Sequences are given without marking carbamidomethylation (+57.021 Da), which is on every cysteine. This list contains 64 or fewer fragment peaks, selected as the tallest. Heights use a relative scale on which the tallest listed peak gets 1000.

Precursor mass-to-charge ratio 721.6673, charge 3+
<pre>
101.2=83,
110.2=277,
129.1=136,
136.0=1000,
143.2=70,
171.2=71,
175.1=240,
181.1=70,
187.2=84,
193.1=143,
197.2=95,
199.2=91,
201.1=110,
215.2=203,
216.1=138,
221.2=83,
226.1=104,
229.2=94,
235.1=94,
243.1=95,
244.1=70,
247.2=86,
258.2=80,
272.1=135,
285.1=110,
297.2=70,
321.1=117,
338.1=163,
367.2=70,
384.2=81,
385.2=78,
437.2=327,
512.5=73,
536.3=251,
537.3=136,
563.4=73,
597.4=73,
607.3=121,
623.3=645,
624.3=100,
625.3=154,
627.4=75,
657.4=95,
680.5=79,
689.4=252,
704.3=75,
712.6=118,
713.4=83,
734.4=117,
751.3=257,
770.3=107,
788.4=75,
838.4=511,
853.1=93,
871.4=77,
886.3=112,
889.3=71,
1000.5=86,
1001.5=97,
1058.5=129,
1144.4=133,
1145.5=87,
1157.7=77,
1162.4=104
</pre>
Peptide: ELMNHYTESGYSQSVVYR
Conf.: 99%
Could also be: nothing close
Modifications: none
Molecular formula: C94H139N25O32S
Monoisotopic mass: 2161.9739 Da
Intensity explained: 58%
Bonds covered: 13 of 17
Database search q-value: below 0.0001
Protein match: Uncharacterized protein (SPN3US_0025, G5DEB8)
Species: Salmonella phage
Observed mass: 2161.980 Da
Stretches of unproven order: E1-L2, M3-H5, E8-S9
Assignments: 175.1 [y1 +R], 338.1 [y2 +Y], 437.2 [y3 +V], 536.3 [y4 +V], 623.3 [y5 +S], 751.3 [y6 +Q], 838.4 [y7 +S], 1001.5 [y8 +Y], 1058.5 [y9 +G], 243.1 [b2 +EL], 625.3 [b5 +MNH], 788.4 [b6 +Y], 889.3 [b7 +T], 1162.4 [b10 +ESG], 321.1 [y2-17], 734.4 [y6-17], 886.3 [y15-18^2], 607.3 [b5-18], 871.4 [b7-18], 215.2 [a2], 770.3 [b6-18 or y13^2], 110.2 [Imm-H], 136.0 [Imm-Y], 624.3 [y5+i]

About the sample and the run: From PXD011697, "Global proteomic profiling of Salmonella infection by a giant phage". organism=Salmonella phage SPN3US. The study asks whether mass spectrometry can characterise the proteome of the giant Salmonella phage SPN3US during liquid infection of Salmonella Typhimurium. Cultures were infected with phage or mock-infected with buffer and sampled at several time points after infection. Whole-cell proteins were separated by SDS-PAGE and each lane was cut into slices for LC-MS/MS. Sample conditions: material: cells; medium: M9CA medium with glucose. The sample was digested using trypsin. What were the spectra measured on? Orbitrap Fusion Lumos. Expect fragment mass errors of up to 0.5 m/z.